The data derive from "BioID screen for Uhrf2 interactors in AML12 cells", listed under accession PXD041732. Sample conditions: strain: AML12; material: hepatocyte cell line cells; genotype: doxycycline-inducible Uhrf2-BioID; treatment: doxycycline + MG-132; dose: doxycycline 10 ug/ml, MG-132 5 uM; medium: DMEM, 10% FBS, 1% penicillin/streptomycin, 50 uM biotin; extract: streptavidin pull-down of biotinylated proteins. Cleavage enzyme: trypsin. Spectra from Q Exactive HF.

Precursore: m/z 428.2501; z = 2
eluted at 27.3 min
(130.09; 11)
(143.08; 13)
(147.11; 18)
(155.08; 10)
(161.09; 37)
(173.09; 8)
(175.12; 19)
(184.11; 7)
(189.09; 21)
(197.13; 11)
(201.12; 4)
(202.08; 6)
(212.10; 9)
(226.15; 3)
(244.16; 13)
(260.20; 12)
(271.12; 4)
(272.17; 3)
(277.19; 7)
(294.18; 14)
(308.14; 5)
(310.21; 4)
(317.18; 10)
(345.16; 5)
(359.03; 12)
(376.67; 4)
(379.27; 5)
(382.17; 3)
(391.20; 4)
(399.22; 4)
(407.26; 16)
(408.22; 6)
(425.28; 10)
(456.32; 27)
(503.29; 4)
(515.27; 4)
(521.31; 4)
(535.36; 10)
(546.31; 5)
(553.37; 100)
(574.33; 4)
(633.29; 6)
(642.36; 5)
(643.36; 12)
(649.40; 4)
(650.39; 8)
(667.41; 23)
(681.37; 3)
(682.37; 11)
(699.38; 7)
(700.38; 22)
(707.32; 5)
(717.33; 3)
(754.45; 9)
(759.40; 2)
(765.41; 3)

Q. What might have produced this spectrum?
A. TSNPPVIK, 99%

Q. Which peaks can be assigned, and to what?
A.
mz,ion
147.11,y_1+
260.20,y_2+
456.32,y_4+
553.37,y_5+
277.19,y_5++
667.41,y_6+
754.45,y_7+
189.09,b_2+
130.09,y_1-NH3+
650.39,y_6-NH3+
382.17,b_4-H2O+
161.09,a_2+
184.11,int. NP-CO
197.13,int. PV
202.08,int. SN
212.10,int. NP
294.18,int. PPV
310.21,int. PVI
407.26,int. PPVI
408.22,int. NPPV